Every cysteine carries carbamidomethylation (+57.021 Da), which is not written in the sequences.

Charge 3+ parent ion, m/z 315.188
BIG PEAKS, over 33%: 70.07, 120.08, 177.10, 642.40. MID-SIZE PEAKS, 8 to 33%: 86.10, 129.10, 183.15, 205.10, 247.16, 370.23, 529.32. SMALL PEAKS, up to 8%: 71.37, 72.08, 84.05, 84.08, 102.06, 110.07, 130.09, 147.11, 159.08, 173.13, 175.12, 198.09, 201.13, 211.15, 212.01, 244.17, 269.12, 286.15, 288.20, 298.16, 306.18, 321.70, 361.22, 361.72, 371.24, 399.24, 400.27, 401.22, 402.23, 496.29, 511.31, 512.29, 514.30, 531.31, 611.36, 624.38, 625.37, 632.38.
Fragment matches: 70.07: immonium P, 84.05: immonium E-H2O, 84.08: immonium K-NH3, 86.10: immonium L/I, 102.06: immonium E, 120.08: immonium F, 129.10: y1-H2O, 130.09: y1-NH3, 147.11: y1, 177.10: a2, 183.15: internal PL-CO, 205.10: b2, 211.15: internal PL, 244.17: y2, 247.16: y6+++, 286.15: internal ER, 321.70: y5++, 361.22: y6-H2O++, 361.72: y6-NH3++, 370.23: y6++, 399.24: internal LER, 400.27: y3, 511.31: y4-H2O, 512.29: y4-NH3, 529.32: y4, 624.38: y5-H2O, 625.37: y5-NH3, 642.40: y5
Peptide call: GFPLERPK
Match confidence: almost certain
PTMs: none; Elemental formula: C44H70N12O11; Intensity explained: 91%; Protein match: Citrate synthase, mitochondrial (CS, O75390); Taxon: Homo sapiens; Specificity: one end was not made by the enzyme

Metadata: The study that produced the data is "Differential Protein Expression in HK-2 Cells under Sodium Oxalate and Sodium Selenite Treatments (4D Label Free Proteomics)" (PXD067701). Taxonomy: Homo sapiens. Conditions of this sample: strain: HK-2; material: cells; treatment: sodium oxalate. The enzyme used for digestion was trypsin. Spectra were recorded on Q Exactive using HCD fragmentation.